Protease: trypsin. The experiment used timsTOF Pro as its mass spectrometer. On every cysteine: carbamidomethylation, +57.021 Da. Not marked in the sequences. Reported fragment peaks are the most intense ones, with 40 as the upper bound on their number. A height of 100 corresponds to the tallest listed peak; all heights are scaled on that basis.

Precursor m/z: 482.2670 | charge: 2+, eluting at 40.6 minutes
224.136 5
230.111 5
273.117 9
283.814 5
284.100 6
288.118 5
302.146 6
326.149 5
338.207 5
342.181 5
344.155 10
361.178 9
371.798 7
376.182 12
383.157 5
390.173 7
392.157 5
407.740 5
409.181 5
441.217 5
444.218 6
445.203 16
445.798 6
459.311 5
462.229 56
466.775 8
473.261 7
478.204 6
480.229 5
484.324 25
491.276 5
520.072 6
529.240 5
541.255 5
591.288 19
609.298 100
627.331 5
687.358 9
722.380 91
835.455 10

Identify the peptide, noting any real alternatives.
{"QLLFTADR": "confident, 99%"}

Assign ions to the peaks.
609.298 y5, 722.380 y6, 462.229 y4, 591.288 y5-H2O, 445.203 y4-NH3, 344.155 y3-NH3, 835.455 y7, 361.178 y3, 273.117 y2-NH3, 473.261 precursor-H2O++, 444.218 y4-H2O, 288.118 int(TAD), 338.207 b3-NH3, 224.136 b2-H2O